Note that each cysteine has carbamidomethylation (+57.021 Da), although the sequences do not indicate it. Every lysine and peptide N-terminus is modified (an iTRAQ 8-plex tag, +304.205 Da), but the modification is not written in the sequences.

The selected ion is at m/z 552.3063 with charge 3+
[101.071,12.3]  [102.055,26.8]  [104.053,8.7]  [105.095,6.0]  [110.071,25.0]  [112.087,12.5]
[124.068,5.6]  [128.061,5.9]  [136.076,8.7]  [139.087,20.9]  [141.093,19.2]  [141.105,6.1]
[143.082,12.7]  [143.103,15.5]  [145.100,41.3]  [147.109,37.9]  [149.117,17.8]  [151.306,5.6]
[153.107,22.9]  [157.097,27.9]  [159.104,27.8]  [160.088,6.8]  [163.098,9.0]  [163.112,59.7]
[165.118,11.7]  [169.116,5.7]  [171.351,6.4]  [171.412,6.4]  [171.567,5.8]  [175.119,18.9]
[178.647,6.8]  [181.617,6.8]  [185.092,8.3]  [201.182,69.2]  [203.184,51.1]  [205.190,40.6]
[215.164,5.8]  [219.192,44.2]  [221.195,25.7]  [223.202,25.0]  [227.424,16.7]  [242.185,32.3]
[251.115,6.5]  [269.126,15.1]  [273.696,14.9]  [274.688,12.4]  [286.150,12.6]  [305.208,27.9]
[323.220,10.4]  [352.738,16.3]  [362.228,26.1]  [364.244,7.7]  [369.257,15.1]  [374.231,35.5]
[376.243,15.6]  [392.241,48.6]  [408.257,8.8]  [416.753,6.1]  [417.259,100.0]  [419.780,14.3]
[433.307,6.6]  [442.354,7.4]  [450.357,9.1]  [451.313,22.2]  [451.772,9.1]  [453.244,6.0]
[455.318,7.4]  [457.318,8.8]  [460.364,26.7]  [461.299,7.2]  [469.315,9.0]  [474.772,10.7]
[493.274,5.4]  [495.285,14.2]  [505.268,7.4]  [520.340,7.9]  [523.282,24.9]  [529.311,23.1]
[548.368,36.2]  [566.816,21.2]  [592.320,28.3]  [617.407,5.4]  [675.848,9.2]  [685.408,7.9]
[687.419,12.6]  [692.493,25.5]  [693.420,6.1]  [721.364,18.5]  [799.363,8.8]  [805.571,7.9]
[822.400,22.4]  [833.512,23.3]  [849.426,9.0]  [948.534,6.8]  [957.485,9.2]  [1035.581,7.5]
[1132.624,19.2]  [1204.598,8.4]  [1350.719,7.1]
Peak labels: 451.31 y1, 548.37 y2, 274.69 y2++, 352.74 y3++, 833.51 y4, 417.26 y4++, 948.53 y5, 474.77 y5++, 1035.58 y6, 1132.62 y7, 566.82 y7++, 392.24 b1, 523.28 b2, 822.40 b5, 1204.60 b8, 433.31 y1-H2O, 408.26 y4-H2O++, 505.27 b2-H2O, 364.24 a1, 495.29 a2, 102.06 imm. E, 104.05 imm. M, 112.09 imm. R-NH3
Interpretation: SMPSN[Deamidated]ERPK
Match confidence: 99%
Not ruled out: none
PTMs: deamidation on N5 | Chemical formula: C56[13C]14H119N19[15N]2O22S | Theoretical neutral mass: 1653.8970 Da

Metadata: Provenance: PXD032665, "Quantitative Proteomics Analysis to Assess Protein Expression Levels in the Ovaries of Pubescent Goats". Material from Capra hircus was analysed. Recorded for this sample: strain: Anhui white goat; material: ovary; itraq mix: prepubertal and pubertal ovaries. Digestion was done with trypsin. The peptides were measured on Q Exactive HF.